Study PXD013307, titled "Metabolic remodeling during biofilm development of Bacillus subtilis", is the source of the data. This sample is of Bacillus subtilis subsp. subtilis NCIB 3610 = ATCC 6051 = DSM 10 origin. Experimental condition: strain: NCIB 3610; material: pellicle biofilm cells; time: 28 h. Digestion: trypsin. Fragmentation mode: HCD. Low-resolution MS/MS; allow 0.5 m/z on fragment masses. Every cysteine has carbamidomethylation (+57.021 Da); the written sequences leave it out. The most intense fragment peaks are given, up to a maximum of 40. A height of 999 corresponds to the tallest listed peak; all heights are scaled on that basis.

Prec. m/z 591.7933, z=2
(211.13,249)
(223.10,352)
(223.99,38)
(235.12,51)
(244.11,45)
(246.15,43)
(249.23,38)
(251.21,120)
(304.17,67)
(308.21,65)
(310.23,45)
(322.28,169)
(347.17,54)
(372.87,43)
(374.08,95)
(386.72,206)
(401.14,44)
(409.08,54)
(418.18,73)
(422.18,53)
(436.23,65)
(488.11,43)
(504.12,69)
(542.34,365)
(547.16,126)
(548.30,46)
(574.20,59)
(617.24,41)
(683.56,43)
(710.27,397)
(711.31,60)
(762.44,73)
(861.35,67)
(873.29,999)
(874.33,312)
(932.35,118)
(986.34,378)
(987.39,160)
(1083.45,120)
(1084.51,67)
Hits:
1. VPIYYENER (prob. 99%)
Chemical formula: C54H79N13O17 | Calculated mass: 1181.5717 Da | Precursor error: +0.3 ppm | Cleavages seen: 7 of 8 | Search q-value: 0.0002 | Species: Bacillus subtilis | Neutral mass: 1181.572 Da | Order taken from the database: E8-R9
What each peak is:
y6	873.29
y5	710.27
y7	986.34
y8²⁺	542.34
y6+i	874.33
y7+i	987.39
y4	547.16
y8	1083.45
y3	418.18
b7-H2O	861.35
y8+i	1084.51
y2	304.17
y5+i	711.31
y4+i	548.30
b3	310.23
y3-NH3	401.14